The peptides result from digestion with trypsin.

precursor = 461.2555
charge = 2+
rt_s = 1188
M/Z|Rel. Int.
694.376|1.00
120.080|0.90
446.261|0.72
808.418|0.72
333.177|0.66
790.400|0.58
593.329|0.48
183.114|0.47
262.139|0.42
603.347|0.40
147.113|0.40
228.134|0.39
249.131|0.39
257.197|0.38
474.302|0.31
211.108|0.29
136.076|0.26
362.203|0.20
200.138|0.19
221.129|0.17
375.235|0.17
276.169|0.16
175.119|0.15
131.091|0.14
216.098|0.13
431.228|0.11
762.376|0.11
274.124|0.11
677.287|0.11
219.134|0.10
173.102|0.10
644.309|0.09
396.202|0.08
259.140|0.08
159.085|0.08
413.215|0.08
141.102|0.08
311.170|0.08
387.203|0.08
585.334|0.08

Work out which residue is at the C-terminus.
Lysine, K.

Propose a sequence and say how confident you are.
LNTFLADK
Confidence: confident, 99%
Next best: n/a

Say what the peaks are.
Imm-F = 120.080 | y1 = 147.113 | a2 = 200.138 | b2-NH3 = 211.108 | int. NT = 216.098 | b2 = 228.134 | y2 = 262.139 | b3-H2O = 311.170 | y3 = 333.177 | y7-NH3^2 = 396.202 | y4 = 446.261 | y5 = 593.329 | y6 = 694.376 | y7 = 808.418